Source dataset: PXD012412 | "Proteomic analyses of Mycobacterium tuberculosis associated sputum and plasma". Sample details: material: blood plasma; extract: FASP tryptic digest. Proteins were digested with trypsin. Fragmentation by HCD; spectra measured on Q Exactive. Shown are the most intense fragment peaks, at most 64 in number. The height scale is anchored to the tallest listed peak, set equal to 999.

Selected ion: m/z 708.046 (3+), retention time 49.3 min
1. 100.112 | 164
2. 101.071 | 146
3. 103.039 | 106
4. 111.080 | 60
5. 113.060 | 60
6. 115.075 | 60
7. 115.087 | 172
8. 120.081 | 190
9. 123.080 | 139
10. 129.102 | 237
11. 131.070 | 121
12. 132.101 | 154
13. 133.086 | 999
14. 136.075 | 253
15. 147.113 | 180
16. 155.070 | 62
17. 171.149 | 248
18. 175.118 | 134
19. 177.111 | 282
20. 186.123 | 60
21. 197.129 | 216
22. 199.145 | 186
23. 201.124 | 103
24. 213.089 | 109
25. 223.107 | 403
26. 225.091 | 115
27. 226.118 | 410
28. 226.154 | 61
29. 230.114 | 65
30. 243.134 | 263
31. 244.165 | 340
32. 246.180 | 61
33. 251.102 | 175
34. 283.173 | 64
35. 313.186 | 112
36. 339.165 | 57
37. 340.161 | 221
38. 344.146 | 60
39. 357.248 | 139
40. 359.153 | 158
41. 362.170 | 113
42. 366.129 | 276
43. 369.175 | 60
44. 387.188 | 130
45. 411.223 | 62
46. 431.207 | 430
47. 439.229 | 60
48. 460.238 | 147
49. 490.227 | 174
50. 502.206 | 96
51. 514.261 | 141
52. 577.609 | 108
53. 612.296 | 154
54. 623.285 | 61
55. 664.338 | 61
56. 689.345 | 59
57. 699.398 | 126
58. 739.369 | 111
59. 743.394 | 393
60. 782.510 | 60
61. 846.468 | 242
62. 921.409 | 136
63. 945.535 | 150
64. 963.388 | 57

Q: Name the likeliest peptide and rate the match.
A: VVNNSPQPQNVVFDVQIPK
Reliability: almost certain, 99%

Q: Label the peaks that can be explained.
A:
y1	147.11
y2	244.17
y3	357.25
y6	699.40
y7	846.47
y8	945.54
b2	199.15
b3	313.19
b5	514.26
b7	739.37
y1-H2O	129.10
y2-H2O	226.15
a2	171.15
PQN internal	340.16
VFD internal	362.17
PQNV internal	439.23
FDVQ internal	490.23
PQPQNV internal	664.34
Q immonium	101.07
F immonium	120.08

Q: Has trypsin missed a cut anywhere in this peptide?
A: Count: 0.

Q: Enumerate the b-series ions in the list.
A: b2, b3, b5 and b7.